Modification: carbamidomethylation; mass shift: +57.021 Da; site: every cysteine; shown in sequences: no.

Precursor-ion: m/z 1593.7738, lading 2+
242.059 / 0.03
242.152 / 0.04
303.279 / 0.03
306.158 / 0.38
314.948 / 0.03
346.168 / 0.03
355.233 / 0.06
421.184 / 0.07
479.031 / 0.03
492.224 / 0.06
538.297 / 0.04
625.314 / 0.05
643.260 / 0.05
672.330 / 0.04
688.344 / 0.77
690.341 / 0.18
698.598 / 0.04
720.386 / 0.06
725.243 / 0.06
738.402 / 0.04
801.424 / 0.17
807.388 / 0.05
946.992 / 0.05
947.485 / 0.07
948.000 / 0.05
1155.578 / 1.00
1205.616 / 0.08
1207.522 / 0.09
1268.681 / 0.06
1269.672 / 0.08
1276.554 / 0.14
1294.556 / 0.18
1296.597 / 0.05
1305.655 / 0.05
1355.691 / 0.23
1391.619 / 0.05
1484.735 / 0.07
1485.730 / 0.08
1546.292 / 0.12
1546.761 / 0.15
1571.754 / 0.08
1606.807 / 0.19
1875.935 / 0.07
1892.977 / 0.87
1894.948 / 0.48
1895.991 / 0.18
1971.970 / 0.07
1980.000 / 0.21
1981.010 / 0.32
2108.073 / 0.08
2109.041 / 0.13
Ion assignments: 306.158 [y2+], 355.233 [b3+], 421.184 [y3+], 492.224 [y4+], 625.314 [PPTLES internal], 672.330 [b6-H2O+], 688.344 [y6+], 690.341 [b6+], 801.424 [y7+], 946.992 [y17++], 947.485 [y17++ iso1], 1155.578 [y10+], 1207.522 [b11+], 1276.554 [b12-H2O+], 1294.556 [b12+], 1355.691 [y12+], 1391.619 [b13+], 1484.735 [y13+], 1485.730 [y13+ iso1], 1875.935 [y17-NH3+], 1892.977 [y17+], 1980.000 [y18+], 1981.010 [y18+ iso1], 2108.073 [y20+]
Putative peptide: LLQYGDMEEGASPPTLESLPEQLPVADMR
Confidence: secure, 99%
PTMs: none
Elemental formula: C138H220N34O48S2
Calculated mass: 3185.5261 Da
From protein: Engulfment and cell motility protein 3 (ELMO3, Q96BJ8)

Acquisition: The sample was prepared from Homo sapiens. Experimental condition: strain: LoVo. Cleaved with trypsin. For these spectra the fragmentation method was HCD.